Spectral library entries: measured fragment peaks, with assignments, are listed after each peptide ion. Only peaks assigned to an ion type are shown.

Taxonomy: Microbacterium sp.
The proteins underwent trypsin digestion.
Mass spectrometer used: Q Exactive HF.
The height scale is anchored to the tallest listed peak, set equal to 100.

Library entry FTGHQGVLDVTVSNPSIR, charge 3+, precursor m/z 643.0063
(157.098, 2) "internal GV"
(158.093, 2) "y1-NH3"
(173.128, 37) "internal VT-CO"
(175.120, 16) "y1"
(183.113, 4) "internal VT-H2O"
(187.108, 16) "internal VS"
(201.124, 19) "internal VT"
(202.082, 3) "internal SN"
(212.105, 2) "internal NP"
(215.101, 2) "internal DV"
(221.128, 10) "a2"
(229.118, 10) "internal LD"
(249.123, 8) "b2"
(375.237, 2) "y3"
(415.213, 2) "a4"
(443.204, 3) "b4"
(455.260, 6) "y4-NH3"
(472.288, 52) "y4"
(571.264, 7) "b5"
(586.332, 25) "y5"
(628.285, 4) "b6"
(673.363, 100) "y6"
(699.362, 3) "a7"
(727.354, 25) "b7"
(772.431, 41) "y7"
(840.436, 11) "b8"
(873.478, 52) "y8"
(955.463, 48) "b9"
(972.556, 4) "y9"
(1054.533, 14) "b10"
(1087.570, 6) "y10"
(1137.563, 18) "b11-H2O"
(1155.590, 2) "b11"
How sure: 99%

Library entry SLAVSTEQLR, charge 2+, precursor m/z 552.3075
(86.097, 41) "imm. L/I"
(143.118, 19) "internal AV-CO"
(157.133, 3) "internal LA-CO"
(171.113, 12) "internal AV"
(173.129, 100) "a2"
(175.119, 19) "y1"
(185.128, 3) "internal LA"
(201.124, 69) "b2"
(272.160, 41) "b3"
(416.262, 3) "y3"
(545.302, 3) "y4"
(646.350, 11) "y5"
(733.385, 59) "y6"
(832.456, 23) "y7"
(903.488, 42) "y8"
How sure: 99%

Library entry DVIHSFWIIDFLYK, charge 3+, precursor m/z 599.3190
(129.102, 52) "y1-H2O"
(130.086, 20) "y1-NH3"
(147.113, 22) "y1"
(159.092, 100) "imm. W"
(187.107, 27) "a2"
(263.102, 26) "internal DF"
(310.177, 98) "y2"
(376.187, 50) "internal IDF"
(423.259, 18) "y3"
(465.245, 26) "b4"
(534.264, 16) "b5-H2O"
(552.280, 22) "b5"
(681.336, 54) "b6-H2O"
(685.355, 61) "y5"
(699.343, 19) "b6"
(798.449, 90) "y6"
(885.426, 31) "b7"
How sure: 99%

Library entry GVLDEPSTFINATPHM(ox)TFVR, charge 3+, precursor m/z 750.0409
(157.097, 100) "b2"
(175.119, 43) "y1"
(268.129, 41) "internal PST-H2O"
(270.182, 27) "b3"
(286.138, 30) "internal PST"
(340.152, 5) "internal LDE-H2O"
(342.128, 5) "internal DEP"
(358.160, 30) "internal LDE"
(385.206, 20) "b4"
(433.209, 34) "internal PSTF"
(486.254, 8) "a5"
(496.242, 6) "b5-H2O"
(514.252, 6) "b5"
(522.298, 5) "y4"
(546.292, 14) "internal PSTFI"
(643.318, 6) "y11-NH3++"
(660.336, 8) "internal PSTFIN"
(669.337, 7) "y5"
(839.455, 62) "y7-CH4SO"
(903.452, 100) "y7"
(940.500, 19) "y8-CH4SO"
(1004.503, 28) "y8"
(1075.527, 17) "y9"
(1125.584, 37) "y10-CH4SO"
(1189.578, 53) "y10"
(1238.664, 17) "y11-CH4SO"
(1239.667, 18) "y11-CH4SO iso1"
(1302.653, 19) "y11"
How sure: 99%